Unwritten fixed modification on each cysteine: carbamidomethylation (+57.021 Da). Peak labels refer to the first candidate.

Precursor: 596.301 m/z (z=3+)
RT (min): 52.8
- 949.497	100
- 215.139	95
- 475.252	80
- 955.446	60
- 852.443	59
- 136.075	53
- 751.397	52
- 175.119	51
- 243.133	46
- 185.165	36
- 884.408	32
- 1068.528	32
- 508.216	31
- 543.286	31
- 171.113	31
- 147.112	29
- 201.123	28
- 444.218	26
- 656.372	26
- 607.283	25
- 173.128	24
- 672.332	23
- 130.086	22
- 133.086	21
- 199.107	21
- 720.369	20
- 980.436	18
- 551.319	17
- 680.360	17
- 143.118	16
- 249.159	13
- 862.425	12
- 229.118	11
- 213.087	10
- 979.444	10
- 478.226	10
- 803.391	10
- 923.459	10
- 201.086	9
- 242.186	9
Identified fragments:
y1+ +K	147.11
y5+	551.32
y6+ +E	680.36
y7+ +A	751.40
y8+ +T	852.44
y9+ +P	949.50
y9++	475.25
y1-NH3+	130.09
y2-H2O+	242.19
imm Y	136.08
Peptide: FYERIEPTAESFGLK
Confidence in the match: probable, 90%
Elemental formula: C83H123N19O25
Calculated monoisotopic mass: 1785.8938 Da
Intensity explained: 36%
Bond coverage: 6 of 14
Precursor neutral mass: 1785.881 Da
Cleavage: one end was not made by the enzyme
Residues whose order the peaks leave open: F1-E6, S11-L14

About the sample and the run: Recorded for this sample: organism: Homo sapiens (ancient); material: dental calculus; extract: demineralized, SP3 protein extraction. Proteolytic enzyme: trypsin. Instrument: Q Exactive.